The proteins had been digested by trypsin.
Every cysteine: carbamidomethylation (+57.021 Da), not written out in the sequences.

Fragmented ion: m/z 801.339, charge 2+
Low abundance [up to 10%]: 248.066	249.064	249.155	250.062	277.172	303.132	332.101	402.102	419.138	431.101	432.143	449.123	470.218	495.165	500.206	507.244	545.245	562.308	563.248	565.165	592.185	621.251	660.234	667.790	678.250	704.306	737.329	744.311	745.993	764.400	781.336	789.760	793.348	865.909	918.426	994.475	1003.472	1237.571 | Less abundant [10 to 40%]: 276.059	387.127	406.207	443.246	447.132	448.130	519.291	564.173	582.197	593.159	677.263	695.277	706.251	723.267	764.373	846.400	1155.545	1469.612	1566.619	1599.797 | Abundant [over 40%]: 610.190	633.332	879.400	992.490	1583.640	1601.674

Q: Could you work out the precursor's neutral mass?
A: 1600.663 Da [(m/z − 1.00728) × 2].

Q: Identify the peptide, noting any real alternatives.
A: DCGNYLDMNLGMAK (confidence 99%)

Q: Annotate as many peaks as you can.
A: {"879.400": "y8", "610.190": "b5", "992.490": "y9", "633.332": "y6", "764.373": "y7", "406.207": "y4", "276.059": "b2", "706.251": "b6-NH3", "593.159": "b5-NH3", "447.132": "b4", "519.291": "y5", "695.277": "a6", "723.267": "b6", "582.197": "a5", "1469.612": "y13-NH3", "1155.545": "y10", "592.185": "b5-H2O", "248.066": "a2", "332.101": "int. CGN", "495.165": "int. CGNY"}

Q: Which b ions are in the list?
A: b2, b4, b5 and b6.

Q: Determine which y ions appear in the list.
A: y4, y5, y6, y7, y8, y9 and y10.

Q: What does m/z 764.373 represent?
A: You are looking at y7 at m/z 764.373, which corresponds to the last 7 residues (MNLGMAK), charge 1+.